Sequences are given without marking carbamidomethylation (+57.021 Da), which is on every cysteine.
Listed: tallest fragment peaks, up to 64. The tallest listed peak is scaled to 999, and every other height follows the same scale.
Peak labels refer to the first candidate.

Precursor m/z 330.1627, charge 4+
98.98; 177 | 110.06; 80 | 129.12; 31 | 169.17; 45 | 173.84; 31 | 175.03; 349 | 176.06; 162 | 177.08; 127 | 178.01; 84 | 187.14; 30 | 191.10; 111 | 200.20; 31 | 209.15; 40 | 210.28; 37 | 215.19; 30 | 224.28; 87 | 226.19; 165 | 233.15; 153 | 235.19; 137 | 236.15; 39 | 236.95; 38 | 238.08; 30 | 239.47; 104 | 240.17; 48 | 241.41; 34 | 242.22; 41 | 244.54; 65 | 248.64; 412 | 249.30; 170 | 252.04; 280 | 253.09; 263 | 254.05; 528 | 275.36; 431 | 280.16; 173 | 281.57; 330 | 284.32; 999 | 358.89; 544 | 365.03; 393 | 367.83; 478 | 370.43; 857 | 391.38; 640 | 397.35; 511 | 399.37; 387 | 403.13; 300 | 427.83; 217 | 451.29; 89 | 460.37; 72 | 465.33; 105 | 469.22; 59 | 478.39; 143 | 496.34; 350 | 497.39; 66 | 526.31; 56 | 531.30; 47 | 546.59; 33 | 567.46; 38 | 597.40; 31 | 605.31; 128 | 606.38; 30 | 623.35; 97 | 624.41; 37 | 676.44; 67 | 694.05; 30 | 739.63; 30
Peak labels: 175.03 (y1), 399.37 (y3), 200.20 (y3(2+)), 496.34 (y4), 248.64 (y4(2+)), 567.46 (y5), 284.32 (y5(2+)), 370.43 (y7(2+)), 427.83 (y8(2+)), 365.03 (y10(3+)), 397.35 (y11(3+)), 226.19 (b2), 460.37 (b9(2+)), 209.15 (b2-NH3), 451.29 (b9-H2O(2+)), 478.39 (y9(2+) or y4-H2O), 110.06 (imm(H)), 497.39 (y4 13C)
Best match: KPHTN[Deamidated]GDAPSHR, very likely
Modified residues: deamidation on N5
Molecular formula: C54H84N20O19
Mass error: -0.4 ppm
Matched intensity: 44%
Protein: TBC1 domain family member 15 (TBC1D15, Q8TC07)
Position in protein: 109-120
Organism: Homo sapiens
Observed mass: 1316.622 Da
Order not fixed by the main ion series: H3-T4, G6-D7, S10-H11

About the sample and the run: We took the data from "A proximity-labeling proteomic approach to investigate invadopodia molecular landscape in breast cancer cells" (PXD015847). The sample under study is from Homo sapiens. The sample: strain: MDA-MB-231; material: cells; extract: avidin pulldown of biotinylated proteins. Peptides were generated by digestion with trypsin. The data come from LTQ Orbitrap Velos. Fragment tolerance: 0.5 m/z.